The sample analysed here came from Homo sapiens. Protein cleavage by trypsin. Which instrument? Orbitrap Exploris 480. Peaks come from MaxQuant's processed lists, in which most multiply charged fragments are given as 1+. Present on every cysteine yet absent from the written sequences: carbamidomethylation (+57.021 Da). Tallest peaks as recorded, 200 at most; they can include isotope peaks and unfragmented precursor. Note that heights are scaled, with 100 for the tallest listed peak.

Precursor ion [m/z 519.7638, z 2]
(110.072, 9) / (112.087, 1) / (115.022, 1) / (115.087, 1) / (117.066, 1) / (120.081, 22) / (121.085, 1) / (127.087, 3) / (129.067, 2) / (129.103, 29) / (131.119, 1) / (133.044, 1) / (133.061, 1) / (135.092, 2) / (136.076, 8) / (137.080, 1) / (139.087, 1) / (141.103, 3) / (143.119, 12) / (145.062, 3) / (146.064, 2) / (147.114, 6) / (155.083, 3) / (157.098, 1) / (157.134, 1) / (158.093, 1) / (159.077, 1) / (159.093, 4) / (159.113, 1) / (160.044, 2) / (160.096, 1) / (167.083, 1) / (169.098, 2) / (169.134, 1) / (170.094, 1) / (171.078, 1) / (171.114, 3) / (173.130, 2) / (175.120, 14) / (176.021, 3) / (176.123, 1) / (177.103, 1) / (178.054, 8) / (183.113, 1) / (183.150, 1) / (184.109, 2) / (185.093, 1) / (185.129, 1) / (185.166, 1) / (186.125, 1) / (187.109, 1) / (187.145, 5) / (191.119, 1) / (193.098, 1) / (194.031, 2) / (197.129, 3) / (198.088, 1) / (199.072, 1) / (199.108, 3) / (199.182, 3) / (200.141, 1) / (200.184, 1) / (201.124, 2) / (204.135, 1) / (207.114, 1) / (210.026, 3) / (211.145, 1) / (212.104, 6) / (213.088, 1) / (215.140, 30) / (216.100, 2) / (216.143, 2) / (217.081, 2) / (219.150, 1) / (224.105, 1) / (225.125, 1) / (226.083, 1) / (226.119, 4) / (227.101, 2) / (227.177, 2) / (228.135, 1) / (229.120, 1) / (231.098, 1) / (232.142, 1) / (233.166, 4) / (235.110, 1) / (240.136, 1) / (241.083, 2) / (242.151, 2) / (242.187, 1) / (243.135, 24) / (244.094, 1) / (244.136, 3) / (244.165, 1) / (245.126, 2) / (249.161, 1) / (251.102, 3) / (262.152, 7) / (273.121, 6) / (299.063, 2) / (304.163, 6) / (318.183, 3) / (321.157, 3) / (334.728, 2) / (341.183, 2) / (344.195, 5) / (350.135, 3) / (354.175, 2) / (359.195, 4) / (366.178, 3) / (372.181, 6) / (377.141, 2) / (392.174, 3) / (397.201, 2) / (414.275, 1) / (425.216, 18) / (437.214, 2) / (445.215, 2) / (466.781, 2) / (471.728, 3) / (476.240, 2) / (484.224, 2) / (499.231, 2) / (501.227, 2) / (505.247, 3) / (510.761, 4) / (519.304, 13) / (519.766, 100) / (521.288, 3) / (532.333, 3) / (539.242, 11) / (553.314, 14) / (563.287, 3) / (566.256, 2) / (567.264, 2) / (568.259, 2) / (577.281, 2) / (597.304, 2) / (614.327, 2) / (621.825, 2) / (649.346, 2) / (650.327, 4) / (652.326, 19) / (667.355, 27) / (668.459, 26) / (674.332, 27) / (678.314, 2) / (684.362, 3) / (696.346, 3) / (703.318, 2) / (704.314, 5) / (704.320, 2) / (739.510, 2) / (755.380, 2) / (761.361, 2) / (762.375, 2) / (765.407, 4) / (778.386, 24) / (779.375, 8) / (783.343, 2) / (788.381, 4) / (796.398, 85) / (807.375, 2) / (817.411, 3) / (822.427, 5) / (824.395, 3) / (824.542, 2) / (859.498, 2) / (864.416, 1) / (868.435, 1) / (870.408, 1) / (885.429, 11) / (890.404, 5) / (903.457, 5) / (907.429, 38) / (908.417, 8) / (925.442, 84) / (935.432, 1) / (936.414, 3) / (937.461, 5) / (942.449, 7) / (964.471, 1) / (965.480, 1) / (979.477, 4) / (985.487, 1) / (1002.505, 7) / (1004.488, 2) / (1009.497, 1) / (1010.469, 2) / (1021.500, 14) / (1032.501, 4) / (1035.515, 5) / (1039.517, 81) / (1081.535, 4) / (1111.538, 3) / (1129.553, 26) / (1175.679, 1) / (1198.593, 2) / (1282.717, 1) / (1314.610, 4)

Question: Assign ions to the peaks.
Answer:
* 175.120 = y1
* 262.152 = y2
* 425.216 = y3
* 553.314 = y4
* 667.355 = y5
* 796.398 = y6
* 925.442 = y7
* 243.135 = b2
* 372.181 = b3
* 864.416 = b7
* 158.093 = y1-NH3
* 245.126 = y2-NH3
* 649.346 = y5-H2O
* 650.327 = y5-NH3
* 778.386 = y6-H2O
* 779.375 = y6-NH3
* 907.429 = y7-H2O
* 908.417 = y7-NH3
* 225.125 = b2-H2O
* 215.140 = a2
* 510.761 = precursor-H2O++
* 519.766 = precursor++
* 216.100 = int(EN-CO)
* 226.083 = int(EN-H2O)
* 244.094 = int(EN)
* 251.102 = int(YS)
* 112.087 = imm(R-NH3)
* 136.076 = imm(Y)
* 137.080 = imm(Y) iso1
* 176.123 = y1 iso1
* 216.143 = a2 iso1
* 244.136 = b2 iso1

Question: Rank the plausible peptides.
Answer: IEENKYSR
Assignment confidence: confident, 99%

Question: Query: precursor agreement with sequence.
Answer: The theoretical value, m/z 519.7644, yields a relative error of -1.1 ppm.

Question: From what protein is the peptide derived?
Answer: Heterogeneous nuclear ribonucleoprotein U (HNRNPU, Q00839), residues 261 to 268.